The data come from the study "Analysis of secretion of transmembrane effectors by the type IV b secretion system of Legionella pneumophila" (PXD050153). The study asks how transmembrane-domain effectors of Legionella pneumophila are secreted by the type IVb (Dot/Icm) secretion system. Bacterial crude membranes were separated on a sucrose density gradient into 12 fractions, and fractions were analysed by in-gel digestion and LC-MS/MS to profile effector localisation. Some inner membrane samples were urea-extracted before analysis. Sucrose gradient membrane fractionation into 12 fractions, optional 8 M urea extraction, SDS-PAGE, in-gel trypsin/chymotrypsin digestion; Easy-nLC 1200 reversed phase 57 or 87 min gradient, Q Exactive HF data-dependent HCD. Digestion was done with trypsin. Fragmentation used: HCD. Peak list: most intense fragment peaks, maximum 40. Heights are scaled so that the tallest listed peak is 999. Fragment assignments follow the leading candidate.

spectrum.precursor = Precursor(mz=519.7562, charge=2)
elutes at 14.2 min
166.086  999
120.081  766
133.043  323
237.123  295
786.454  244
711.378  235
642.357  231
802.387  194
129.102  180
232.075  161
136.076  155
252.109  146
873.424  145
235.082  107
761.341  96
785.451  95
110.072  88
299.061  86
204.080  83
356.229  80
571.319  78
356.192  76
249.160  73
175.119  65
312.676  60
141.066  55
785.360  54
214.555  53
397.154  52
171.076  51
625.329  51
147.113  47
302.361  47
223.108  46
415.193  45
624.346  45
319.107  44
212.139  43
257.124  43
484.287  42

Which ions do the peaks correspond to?
mz,ion
166.086,y1
237.123,y2
397.154,y3
356.229,b3
484.287,b4
571.319,b5
642.357,b6
802.387,b7
873.424,b8
624.346,b6-H2O
625.329,b6-NH3
312.676,b6-H2O++
785.360,b7-NH3
204.080,int(AC[Carbamidomethyl]-CO)
232.075,int(AC[Carbamidomethyl])
257.124,int(QQ)
319.107,int(SAC[Carbamidomethyl])
356.192,int(VQQ)
415.193,int(QQSA)
120.081,Imm-F
133.043,Imm-C(cam)

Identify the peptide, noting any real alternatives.
KVQQSAC[Carbamidomethyl]AF
Certainty: 99%
Other possibilities: none in contention

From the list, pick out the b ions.
b3, b4, b5, b6, b7 and b8.

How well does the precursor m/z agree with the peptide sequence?
Calculated m/z: 519.7555; error: +1.4 ppm.

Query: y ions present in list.
y1, y2 and y3.